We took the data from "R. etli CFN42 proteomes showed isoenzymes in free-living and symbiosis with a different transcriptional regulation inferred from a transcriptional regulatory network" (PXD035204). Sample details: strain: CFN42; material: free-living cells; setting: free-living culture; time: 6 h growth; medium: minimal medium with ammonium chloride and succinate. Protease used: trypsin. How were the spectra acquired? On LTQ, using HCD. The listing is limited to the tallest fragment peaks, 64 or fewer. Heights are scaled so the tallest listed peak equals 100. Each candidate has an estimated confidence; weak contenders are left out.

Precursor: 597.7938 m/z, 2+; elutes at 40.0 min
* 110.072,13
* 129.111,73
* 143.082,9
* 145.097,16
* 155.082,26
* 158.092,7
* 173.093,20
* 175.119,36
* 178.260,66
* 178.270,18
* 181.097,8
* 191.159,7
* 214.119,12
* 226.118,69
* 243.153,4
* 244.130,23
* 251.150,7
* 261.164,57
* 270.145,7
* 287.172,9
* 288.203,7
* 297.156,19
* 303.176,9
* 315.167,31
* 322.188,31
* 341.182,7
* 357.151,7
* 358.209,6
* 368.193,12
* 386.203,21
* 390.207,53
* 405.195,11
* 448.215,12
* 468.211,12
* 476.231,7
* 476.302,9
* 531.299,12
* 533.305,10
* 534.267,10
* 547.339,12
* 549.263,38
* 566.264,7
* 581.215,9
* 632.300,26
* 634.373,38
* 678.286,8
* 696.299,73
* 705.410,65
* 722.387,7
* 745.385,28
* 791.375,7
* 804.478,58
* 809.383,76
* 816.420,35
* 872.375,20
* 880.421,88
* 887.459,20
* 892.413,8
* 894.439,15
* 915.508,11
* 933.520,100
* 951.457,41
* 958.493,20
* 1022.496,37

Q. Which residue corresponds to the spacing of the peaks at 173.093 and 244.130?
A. The separation is 71.037, consistent with alanine (A) at residue mass 71.037.

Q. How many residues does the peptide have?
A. Residue count: 12.

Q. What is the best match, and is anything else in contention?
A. ATAAAIM[+15.9949]TGTDR (confidence 99%)

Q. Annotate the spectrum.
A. 175.119 is y1+, 448.215 is y4+, 549.263 is y5+, 696.299 is y6+, 809.383 is y7+, 405.195 is y7++, 880.421 is y8+, 951.457 is y9+, 476.231 is y9++, 1022.496 is y10+, 173.093 is b2+, 244.130 is b3+, 315.167 is b4+, 386.203 is b5+, 158.092 is y1-NH3+, 632.300 is y6-CH4SO+, 678.286 is y6-H2O+, 745.385 is y7-CH4SO+, 791.375 is y7-H2O+, 816.420 is y8-CH4SO+, 887.459 is y9-CH4SO+, 958.493 is y10-CH4SO+, 155.082 is b2-H2O+, 226.118 is b3-H2O+, 297.156 is b4-H2O+, 368.193 is b5-H2O+, 145.097 is a2+, 287.172 is a4+, 358.209 is a5+, 143.082 is internal AA, 214.119 is internal AAA

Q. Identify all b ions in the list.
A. b2, b3, b4 and b5.

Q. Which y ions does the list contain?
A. y1, y4, y5, y6, y7, y8, y9 and y10.

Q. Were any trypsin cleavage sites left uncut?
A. No missed sites.